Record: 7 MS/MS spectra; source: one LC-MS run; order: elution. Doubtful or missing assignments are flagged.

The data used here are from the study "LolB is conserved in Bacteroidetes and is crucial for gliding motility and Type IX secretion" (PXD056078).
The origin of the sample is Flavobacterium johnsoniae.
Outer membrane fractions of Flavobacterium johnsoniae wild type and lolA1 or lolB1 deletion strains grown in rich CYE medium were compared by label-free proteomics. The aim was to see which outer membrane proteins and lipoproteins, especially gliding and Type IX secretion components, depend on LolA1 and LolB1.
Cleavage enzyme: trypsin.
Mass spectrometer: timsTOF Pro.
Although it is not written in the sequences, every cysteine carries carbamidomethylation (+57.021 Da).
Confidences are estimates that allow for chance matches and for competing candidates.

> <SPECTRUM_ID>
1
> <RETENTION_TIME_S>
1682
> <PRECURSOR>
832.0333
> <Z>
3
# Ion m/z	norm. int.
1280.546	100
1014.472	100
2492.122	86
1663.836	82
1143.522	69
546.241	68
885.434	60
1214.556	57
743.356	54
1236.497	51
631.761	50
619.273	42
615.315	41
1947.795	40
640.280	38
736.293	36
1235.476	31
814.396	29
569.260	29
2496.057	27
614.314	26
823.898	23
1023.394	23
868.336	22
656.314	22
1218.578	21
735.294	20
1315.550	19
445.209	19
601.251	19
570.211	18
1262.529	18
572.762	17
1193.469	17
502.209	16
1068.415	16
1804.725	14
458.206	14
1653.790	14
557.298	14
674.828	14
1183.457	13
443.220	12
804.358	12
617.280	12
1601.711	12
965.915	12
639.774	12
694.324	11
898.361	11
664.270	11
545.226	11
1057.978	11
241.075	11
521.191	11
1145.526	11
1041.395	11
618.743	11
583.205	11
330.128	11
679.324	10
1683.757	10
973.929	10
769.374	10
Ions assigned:
330.128,internal-AEE
443.220,b9^2+
546.241,y5
614.314,b6
617.280,y6
656.314,b13^2+
743.356,b7
814.396,b8
885.434,b9
965.915,b20-H2O^2+
1014.472,b10
1023.394,y10-H2O
1041.395,y10
1143.522,b11
1183.457,y12
1214.556,b12
1262.529,y13-H2O
1280.546,y13
1653.790,b17
Best candidate: GAEKEVEAAEEAPAAEAEAAPATEE with an aluminium ion in place of three protons (+23.958 Da) (unlocalised)
Confidence: probable

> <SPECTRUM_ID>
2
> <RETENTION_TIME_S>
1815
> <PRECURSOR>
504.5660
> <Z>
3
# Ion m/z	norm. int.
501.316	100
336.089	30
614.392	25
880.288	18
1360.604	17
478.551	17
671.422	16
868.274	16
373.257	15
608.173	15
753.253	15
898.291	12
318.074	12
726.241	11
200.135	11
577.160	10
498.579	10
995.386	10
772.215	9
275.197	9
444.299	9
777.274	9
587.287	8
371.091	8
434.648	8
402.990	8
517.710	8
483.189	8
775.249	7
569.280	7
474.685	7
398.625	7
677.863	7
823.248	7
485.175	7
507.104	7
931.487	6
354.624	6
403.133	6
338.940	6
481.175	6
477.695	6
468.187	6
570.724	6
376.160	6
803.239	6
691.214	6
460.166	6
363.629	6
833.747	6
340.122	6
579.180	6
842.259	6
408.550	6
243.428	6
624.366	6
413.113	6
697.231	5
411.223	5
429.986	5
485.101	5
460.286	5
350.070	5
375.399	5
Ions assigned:
340.122,b3
373.257,y3
444.299,y4
468.187,b4
501.316,y5
614.392,y6
671.422,y7
823.248,b7-H2O
880.288,b8-H2O
898.291,b8
Best candidate: SDHQDFSGIGAVVR with an aluminium ion in place of three protons (+23.958 Da); the site is not settled
Confidence: probable

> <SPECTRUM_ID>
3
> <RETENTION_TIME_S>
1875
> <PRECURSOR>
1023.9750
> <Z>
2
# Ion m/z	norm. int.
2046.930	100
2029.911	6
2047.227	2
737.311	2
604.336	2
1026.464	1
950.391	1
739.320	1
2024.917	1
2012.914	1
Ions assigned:
604.336,y6
737.311,b7
2046.930,parent
Best candidate: EINVSGDPDPYAYPASTTK plus a sodium ion in place of a proton (+21.982 Da), site not determined
Confidence: possible

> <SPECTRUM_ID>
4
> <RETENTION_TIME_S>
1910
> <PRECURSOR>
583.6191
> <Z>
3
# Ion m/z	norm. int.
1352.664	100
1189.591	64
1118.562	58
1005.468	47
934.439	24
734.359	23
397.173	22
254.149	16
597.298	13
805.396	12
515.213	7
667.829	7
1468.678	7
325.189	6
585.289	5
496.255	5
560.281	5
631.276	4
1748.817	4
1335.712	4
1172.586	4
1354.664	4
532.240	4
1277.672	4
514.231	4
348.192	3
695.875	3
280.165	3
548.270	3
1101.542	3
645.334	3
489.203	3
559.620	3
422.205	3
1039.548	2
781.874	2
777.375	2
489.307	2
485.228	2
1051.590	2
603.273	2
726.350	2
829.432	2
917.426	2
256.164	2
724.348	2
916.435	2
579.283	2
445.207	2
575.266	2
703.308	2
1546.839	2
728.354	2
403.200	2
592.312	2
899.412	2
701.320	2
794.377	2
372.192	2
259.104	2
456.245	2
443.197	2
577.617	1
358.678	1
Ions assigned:
256.164,internal-ALA
348.192,internal-YAL
358.678,y6-H2O^2+
397.173,b4
403.200,y7^2+
445.207,internal-ID[Dehydrated]YA
496.255,y4
577.617,parent-H2O^3+
579.283,y5-H2O
597.298,y5
631.276,b6
667.829,y12-H2O^2+
726.350,b7-H2O
734.359,y6
781.874,y14^2+
805.396,y7
916.435,y8-H2O
917.426,y8-NH3
934.439,y8
1005.468,y9
1101.542,y10-NH3
1118.562,y10
1172.586,y11-NH3
1189.591,y11
1352.664,y12
1748.817,parent
Best candidate: ADID[Dehydrated]YALAEAHTTYGR
Confidence: possible
Close rivals: AD[Dehydrated]IDYALAEAHTTYGR - unlikely

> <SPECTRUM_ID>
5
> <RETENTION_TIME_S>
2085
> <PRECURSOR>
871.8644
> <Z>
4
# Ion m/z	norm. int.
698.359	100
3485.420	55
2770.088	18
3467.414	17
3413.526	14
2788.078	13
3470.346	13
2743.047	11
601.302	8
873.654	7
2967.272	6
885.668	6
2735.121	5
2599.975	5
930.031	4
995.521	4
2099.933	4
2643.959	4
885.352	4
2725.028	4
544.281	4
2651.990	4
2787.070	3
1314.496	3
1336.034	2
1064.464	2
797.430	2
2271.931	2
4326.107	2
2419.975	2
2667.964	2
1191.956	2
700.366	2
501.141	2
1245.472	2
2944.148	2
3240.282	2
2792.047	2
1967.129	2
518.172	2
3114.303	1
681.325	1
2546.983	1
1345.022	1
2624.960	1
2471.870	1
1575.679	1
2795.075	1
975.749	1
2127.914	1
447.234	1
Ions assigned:
447.234,y4
501.141,b5-NH3
518.172,b5
544.281,y5
601.302,y6
681.325,y7-NH3
698.359,y7
797.430,y8
995.521,y10
1064.464,y20^2+
1245.472,b22^2+
2471.870,b22-H2O
2770.088,b25-NH3
2787.070,b25
2967.272,y27
Best candidate: ENGGCPFLDADKDGVLDKDDDCPTVPGPASNR, carrying an iron(III) ion in place of three protons (+52.911 Da) at an undetermined site
Confidence: possible

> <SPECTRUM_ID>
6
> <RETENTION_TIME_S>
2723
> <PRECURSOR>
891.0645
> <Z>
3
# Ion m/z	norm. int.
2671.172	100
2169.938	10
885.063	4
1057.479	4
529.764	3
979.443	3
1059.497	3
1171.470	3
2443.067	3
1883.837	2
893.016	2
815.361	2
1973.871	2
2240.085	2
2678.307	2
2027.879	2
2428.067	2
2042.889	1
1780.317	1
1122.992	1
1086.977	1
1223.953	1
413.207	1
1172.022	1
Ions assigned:
413.207,b4-H2O
529.764,y10^2+
885.063,parent-H2O^3+
1883.837,y17
2169.938,y21
2443.067,y24
2671.172,parent
Best candidate: DLTTAGASASDIMNNIPSVNVDQDGK plus a calcium ion in place of two protons (+37.947 Da), site not determined
Confidence: unlikely

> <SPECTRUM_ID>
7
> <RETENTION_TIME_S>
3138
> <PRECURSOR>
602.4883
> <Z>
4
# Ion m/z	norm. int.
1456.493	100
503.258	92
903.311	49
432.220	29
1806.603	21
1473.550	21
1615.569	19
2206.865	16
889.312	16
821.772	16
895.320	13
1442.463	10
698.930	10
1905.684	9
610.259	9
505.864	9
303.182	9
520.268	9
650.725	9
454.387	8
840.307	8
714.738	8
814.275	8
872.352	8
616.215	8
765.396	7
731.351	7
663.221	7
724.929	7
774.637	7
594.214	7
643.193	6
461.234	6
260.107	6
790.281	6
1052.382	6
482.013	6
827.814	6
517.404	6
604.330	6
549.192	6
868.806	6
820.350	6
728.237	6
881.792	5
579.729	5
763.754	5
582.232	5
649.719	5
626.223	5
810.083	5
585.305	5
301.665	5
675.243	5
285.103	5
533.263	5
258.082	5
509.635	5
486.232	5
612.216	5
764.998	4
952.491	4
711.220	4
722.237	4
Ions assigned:
301.665,y5^2+
303.182,y2
432.220,y3
486.232,y4-NH3
503.258,y4
585.305,y5-NH3
765.396,y6
872.352,y13^2+
1456.493,b12
2206.865,y17
Best candidate: AENDYATEDFMMWYVAEQR plus a calcium ion in place of two protons (+37.947 Da), site not determined
Confidence: possible